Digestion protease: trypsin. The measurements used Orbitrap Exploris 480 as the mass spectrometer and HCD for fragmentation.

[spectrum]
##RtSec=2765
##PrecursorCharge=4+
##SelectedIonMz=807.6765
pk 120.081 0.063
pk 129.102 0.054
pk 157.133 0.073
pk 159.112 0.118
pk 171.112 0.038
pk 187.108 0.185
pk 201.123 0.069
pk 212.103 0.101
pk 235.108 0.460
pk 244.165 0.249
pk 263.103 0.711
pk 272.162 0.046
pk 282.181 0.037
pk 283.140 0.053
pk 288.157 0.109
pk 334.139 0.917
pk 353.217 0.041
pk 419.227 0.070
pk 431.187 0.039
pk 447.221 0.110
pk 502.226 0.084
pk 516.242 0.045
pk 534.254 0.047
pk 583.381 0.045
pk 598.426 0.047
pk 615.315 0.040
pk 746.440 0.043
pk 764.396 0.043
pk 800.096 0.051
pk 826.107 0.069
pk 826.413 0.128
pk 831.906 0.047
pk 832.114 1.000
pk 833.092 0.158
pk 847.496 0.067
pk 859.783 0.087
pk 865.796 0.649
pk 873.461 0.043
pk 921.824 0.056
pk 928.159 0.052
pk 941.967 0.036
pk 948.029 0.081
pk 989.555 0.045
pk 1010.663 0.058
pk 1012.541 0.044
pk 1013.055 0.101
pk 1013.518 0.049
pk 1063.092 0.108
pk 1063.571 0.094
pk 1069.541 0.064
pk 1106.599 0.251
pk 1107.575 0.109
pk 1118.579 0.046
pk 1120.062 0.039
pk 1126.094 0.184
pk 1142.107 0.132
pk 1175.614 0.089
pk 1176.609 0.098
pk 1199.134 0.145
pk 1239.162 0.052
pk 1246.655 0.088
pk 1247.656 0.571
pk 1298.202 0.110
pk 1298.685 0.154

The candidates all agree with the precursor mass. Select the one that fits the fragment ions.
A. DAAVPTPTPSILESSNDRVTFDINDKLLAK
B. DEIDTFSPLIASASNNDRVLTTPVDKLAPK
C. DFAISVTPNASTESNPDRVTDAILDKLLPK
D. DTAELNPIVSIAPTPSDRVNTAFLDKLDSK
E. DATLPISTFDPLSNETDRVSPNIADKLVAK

C, that is, DFAISVTPNASTESNPDRVTDAILDKLLPK.

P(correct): 99%
Assignments:
120.08: imm. F
129.10: y1-H2O+
159.11: internal SV-CO
187.11: internal SV
201.12: internal IS
212.10: internal PN
235.11: a2+
244.17: y2+
263.10: b2+
272.16: internal AIS
283.14: internal PNA
288.16: internal SVT
334.14: b3+
419.23: a4+
447.22: b4+
516.24: b5-H2O+
534.25: b5+
598.43: y5+
615.32: b6-H2O+
832.11: y23+++
847.50: y15++
865.80: y24+++
948.03: y17++
1010.66: y9+
1012.54: y18++
1063.09: y19++
1106.60: y20++
1142.11: y21++
1199.13: y22++
1239.16: y23-NH3++
1247.66: y23++
1298.20: y24++